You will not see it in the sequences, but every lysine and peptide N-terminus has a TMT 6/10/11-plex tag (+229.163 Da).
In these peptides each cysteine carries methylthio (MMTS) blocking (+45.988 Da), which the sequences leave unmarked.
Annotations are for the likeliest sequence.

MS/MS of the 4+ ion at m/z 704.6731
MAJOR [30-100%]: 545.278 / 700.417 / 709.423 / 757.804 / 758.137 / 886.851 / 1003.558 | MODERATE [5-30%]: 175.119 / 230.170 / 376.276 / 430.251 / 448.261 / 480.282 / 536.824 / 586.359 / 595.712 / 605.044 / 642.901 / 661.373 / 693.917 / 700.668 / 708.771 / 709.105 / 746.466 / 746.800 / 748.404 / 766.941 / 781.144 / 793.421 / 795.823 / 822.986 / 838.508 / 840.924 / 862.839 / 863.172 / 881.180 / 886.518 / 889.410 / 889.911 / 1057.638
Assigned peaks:
| m/z | ion |
|---|---|
| 175.119 | y1 |
| 230.170 | intact tag |
| 430.251 | b2 |
| 480.282 | b5 2+ |
| 536.824 | b6 2+ |
| 545.278 | b3 |
| 586.359 | b7 2+ |
| 605.044 | b11 3+ |
| 642.901 | b8 2+ |
| 700.417 | parent-NH3 4+ |
| 700.668 | parent-NH3 4+ isotope |
| 708.771 | b14 3+ |
| 709.105 | b14 3+ isotope |
| 709.423 | y10 2+ |
| 746.466 | b15 3+ |
| 746.800 | b15 3+ isotope |
| 757.804 | y16 3+ |
| 758.137 | y16 3+ isotope |
| 793.421 | y6 |
| 822.986 | y12 2+ |
| 1003.558 | y8 |
Potential peptides:
1. AEN[+0.9840]GKLVINGKPITIFQER	99%
PTMs: deamidation on N3 | Mass error: +2.0 ppm | Cleavages seen: 12 of 18

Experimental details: The sample was prepared from Mus musculus. The digestion used trypsin. Spectra from Orbitrap Fusion Lumos.